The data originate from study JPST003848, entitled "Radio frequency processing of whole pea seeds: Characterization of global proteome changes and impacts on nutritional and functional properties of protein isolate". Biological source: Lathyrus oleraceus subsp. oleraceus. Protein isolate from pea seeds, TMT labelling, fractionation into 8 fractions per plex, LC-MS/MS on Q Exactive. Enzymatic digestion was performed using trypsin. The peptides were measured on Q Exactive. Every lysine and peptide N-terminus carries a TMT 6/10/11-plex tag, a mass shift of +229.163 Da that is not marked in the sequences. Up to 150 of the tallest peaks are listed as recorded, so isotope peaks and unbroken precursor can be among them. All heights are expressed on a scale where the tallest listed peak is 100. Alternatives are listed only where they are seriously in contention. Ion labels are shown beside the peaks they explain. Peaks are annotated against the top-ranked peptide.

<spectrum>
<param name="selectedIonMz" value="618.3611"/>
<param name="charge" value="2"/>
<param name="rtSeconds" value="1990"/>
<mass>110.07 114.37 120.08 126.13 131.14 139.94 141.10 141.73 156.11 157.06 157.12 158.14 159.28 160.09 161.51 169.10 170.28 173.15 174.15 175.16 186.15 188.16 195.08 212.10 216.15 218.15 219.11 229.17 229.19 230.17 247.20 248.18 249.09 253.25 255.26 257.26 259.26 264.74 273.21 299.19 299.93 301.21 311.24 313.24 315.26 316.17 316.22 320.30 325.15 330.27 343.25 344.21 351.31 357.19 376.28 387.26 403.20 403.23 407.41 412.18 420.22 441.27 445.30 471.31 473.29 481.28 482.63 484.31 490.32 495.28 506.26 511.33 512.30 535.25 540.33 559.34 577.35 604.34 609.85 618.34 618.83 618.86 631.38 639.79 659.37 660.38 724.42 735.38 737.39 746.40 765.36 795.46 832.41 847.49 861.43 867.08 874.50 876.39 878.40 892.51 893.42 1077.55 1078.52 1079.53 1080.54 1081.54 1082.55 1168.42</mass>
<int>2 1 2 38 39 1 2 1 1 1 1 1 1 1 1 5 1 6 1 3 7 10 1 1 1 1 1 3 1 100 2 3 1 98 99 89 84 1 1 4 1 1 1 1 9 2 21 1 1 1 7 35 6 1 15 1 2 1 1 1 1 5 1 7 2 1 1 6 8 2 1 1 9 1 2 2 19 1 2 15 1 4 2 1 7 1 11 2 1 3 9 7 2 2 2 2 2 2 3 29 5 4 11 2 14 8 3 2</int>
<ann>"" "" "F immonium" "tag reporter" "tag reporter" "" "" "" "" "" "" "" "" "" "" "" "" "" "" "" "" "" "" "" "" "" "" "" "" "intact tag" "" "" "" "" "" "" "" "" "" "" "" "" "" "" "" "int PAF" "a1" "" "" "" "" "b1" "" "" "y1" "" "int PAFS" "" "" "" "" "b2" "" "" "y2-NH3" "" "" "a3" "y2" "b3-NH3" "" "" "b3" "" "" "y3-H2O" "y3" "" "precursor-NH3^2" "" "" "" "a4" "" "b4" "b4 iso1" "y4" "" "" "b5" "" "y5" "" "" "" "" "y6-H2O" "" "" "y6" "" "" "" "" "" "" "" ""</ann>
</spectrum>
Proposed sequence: NPAFSNK (0.99)
Molecular formula: C50[13C]8H92N12[15N]2O15; Calculated monoisotopic mass: 1234.7076 Da; Precursor error: +0.1 ppm; Explained intensity: 39%; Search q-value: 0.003; Protein match: p54 protein (p54, O49927); Location: 297-303; Protein's organism: Pisum sativum; Observed mass: 1234.708 Da